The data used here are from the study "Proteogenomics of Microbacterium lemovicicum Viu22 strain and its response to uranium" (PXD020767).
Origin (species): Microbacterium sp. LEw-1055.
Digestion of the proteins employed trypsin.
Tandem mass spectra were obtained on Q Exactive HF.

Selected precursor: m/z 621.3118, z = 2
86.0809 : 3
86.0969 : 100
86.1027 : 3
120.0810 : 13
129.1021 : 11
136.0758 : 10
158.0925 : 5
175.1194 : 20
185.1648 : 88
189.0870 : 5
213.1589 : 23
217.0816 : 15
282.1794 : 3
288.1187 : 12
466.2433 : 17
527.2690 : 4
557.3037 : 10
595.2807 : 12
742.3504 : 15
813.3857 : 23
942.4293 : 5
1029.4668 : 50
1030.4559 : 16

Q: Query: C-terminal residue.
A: Arginine (R)

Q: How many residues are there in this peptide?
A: The peptide is 11 residues long.

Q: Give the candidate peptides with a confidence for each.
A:
1) LVSEAFEAGYR: 99%

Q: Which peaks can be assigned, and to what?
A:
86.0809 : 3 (?)
86.0969 : 100 (Imm-L/I)
86.1027 : 3 (?)
120.0810 : 13 (Imm-F)
129.1021 : 11 (?)
136.0758 : 10 (Imm-Y)
158.0925 : 5 (y1-NH3)
175.1194 : 20 (y1)
185.1648 : 88 (a2)
189.0870 : 5 (int. SE-CO)
213.1589 : 23 (b2)
217.0816 : 15 (int. SE)
282.1794 : 3 (b3-H2O)
288.1187 : 12 (int. SEA)
466.2433 : 17 (y4)
527.2690 : 4 (?)
557.3037 : 10 (?)
595.2807 : 12 (y5)
742.3504 : 15 (y6)
813.3857 : 23 (y7)
942.4293 : 5 (y8)
1029.4668 : 50 (y9)
1030.4559 : 16 (?)